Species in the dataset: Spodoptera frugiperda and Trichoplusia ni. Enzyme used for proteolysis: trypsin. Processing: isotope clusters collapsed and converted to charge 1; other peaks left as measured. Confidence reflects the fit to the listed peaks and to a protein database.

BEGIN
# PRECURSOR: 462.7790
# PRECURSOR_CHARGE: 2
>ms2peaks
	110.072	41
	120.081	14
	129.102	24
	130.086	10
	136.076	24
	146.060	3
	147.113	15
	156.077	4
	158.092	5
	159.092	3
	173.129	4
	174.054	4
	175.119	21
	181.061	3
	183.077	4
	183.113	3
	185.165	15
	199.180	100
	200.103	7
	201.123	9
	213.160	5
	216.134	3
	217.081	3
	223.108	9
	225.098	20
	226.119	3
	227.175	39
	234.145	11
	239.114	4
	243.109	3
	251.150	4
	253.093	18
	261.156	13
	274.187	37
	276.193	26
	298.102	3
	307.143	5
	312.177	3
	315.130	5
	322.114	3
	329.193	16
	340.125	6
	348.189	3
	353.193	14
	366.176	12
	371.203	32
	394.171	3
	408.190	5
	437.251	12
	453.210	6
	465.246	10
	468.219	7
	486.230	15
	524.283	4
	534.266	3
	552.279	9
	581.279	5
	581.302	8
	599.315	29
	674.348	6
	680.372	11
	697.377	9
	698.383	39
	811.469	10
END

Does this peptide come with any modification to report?
Negative.

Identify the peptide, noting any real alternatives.
#1 LLVLDHSK	secure

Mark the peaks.
imm. H: 110.072
y1-H2O: 129.102
y1-NH3: 130.086
y1: 147.113
int LV-CO: 185.165
a2: 199.180
int LV: 213.160
y2-H2O: 216.134
int HS: 225.098
b2: 227.175
y2: 234.145
int DH: 253.093
int DHS-H2O: 322.114
int DHS: 340.125
y3-H2O: 353.193
int LDH: 366.176
y3: 371.203
int LDHS: 453.210
int VLDH: 465.246
y4-H2O: 468.219
y4: 486.230
y5-H2O: 581.302
y5: 599.315
y6-H2O: 680.372
y6: 698.383
y7: 811.469

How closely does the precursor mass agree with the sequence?
-0.6 ppm, based on a calculated m/z of 462.7793.

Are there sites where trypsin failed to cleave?
There are none.

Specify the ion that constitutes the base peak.
m/z 199.180, ion a2, the first 2 residues (LL), charge 1+, minus CO.

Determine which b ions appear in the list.
b2.